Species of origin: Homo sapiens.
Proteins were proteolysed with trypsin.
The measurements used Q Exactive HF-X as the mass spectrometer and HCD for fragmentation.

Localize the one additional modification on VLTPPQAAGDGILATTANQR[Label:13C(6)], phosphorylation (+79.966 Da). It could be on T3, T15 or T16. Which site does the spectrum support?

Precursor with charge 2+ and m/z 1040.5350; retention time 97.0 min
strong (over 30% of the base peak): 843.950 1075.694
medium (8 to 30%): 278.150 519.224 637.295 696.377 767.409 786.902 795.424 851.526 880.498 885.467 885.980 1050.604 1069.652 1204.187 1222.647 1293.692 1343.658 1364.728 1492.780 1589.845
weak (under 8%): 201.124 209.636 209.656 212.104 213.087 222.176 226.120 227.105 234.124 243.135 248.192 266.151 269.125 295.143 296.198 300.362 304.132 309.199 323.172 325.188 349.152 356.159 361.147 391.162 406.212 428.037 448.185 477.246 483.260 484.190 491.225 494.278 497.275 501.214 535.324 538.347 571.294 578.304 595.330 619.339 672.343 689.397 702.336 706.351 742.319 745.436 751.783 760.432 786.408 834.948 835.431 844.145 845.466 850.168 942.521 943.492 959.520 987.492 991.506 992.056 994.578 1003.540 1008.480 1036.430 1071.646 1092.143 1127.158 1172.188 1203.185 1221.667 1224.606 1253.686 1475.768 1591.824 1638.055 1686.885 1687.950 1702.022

The modification is located at T3, i.e. VLT[Phospho]PPQAAGDGILATTANQR[Label:13C(6)]. Checked against y17^2 at 843.950, y12 at 1222.647 and y13 at 1293.692: T3 fits, no fit for T15. T3 fits y17^2 at 843.950, y12 at 1222.647 and y13 at 1293.692; the alternative, T16, fails to.

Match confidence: 99%
Interpreted peaks:
- 226.12: int. PQ
- 296.20: b3-H3PO4
- 309.20: y2
- 323.17: int. PPQ
- 406.21: y3-NH3
- 477.25: y4-NH3
- 491.23: b4
- 494.28: y4
- 578.30: y5-NH3
- 595.33: y5
- 689.40: b7-H3PO4
- 696.38: y6
- 760.43: b8-H3PO4
- 767.41: y7
- 786.41: y16-H2O^2
- 786.90: y16-NH3^2
- 795.42: y16^2
- 834.95: y17-H2O^2
- 835.43: y17-NH3^2
- 843.95: y17^2
- 880.50: y8
- 885.47: y18-H3PO4^2
- 1050.60: y10
- 1222.65: y12
- 1293.69: y13
- 1364.73: y14
- 1475.77: y15-NH3
- 1492.78: y15
- 1589.85: y16
- 1686.89: y17